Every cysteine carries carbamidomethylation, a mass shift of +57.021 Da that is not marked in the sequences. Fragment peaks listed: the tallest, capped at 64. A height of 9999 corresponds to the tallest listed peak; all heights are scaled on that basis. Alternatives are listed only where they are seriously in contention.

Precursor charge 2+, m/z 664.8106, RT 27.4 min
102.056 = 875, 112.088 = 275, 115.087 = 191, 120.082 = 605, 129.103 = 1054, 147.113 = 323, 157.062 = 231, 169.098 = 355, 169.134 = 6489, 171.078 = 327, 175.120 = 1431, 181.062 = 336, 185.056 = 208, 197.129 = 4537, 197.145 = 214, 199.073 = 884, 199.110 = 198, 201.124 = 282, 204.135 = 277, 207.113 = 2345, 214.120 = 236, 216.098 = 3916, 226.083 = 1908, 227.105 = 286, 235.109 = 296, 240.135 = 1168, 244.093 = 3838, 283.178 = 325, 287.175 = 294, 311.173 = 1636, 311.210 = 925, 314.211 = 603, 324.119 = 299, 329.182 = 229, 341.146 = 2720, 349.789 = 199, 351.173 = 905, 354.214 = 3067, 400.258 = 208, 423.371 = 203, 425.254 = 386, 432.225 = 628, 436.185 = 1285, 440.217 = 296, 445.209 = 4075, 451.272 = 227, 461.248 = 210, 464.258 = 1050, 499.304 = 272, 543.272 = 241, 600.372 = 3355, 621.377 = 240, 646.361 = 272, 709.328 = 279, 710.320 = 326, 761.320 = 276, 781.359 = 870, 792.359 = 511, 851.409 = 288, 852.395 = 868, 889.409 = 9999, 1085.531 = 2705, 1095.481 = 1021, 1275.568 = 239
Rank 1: NEPVPEGGICEK (confident)
Modifications: only the fixed ones
Formula: C55H89N15O21S
Monoisotopic mass: 1327.6078 Da
Error: -0.9 ppm
Cleavages seen: 6 of 11
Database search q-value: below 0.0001
Protein match: Signal peptidase I (Pden_0420, A1AZ40)
Position in protein: 153-164
Measured neutral mass: 1327.607 Da
Order not shown by the fragments: N1-E2, E6-I9, C10-E11
What each peak is: 889.41 y8, 169.13 int PV-CO, 197.13 int PV, 445.21 y8 2+, 216.10 a2, 244.09 b2, 341.15 b3, 1085.53 y10, 226.08 b2-H2O, 436.19 y3, 129.10 y1-H2O, 102.06 imm. E, 792.36 y7, 147.11 y1, 324.12 b3-NH3, 440.22 b4, 227.11 int EP, 543.27 y10 2+, 199.11 int EP-CO

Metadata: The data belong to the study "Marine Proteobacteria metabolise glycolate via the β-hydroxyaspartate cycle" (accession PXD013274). The sample was sourced from Paracoccus denitrificans PD1222. Experimental condition: strain: PD1222; material: cells; time: mid-exponential phase; extract: SDS lysate, tryptic peptides (SP3). Peptides were produced with trypsin as the protease. The instrument in this experiment was Q Exactive.